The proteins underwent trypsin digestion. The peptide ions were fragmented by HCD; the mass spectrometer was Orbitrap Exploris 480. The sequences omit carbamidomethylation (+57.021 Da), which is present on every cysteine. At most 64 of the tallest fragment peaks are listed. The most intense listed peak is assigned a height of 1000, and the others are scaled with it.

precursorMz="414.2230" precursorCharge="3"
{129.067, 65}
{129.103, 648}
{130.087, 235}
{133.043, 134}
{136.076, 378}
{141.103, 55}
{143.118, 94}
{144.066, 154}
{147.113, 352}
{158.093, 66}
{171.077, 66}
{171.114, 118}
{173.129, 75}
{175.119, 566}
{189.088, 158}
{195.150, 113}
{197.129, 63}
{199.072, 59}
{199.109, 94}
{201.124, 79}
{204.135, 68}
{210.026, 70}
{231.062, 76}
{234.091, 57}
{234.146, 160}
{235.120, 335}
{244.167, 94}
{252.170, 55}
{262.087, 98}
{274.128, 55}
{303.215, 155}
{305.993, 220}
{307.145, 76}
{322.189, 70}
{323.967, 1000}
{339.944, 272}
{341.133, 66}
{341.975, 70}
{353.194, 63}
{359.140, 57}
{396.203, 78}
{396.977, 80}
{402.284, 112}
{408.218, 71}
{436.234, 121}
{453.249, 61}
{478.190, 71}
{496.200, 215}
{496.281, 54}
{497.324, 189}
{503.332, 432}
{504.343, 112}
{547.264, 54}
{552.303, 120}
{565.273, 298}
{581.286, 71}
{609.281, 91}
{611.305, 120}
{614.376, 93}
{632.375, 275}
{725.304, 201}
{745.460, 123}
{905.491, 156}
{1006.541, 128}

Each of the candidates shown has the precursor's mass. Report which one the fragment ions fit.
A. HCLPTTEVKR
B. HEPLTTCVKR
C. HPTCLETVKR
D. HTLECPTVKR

C, which is HPTCLETVKR. Matching b and y ions: 6 for A, 4 for B, 14 for C and 6 for D.

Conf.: high
Fragment assignments:
133.04  imm C(cam)
158.09  y(1)-NH3
175.12  y(1)
235.12  b(2)
252.17  y(4)^2+
303.22  y(2)
359.14  int(PTC)
402.28  y(3)
408.22  p-H2O^3+
453.25  y(7)^2+
478.19  b(4)-H2O
496.20  b(4)
503.33  y(4)
552.30  y(9)^2+
581.29  a(5)
609.28  b(5)
632.38  y(5)
745.46  y(6)
905.49  y(7)
1006.54  y(8)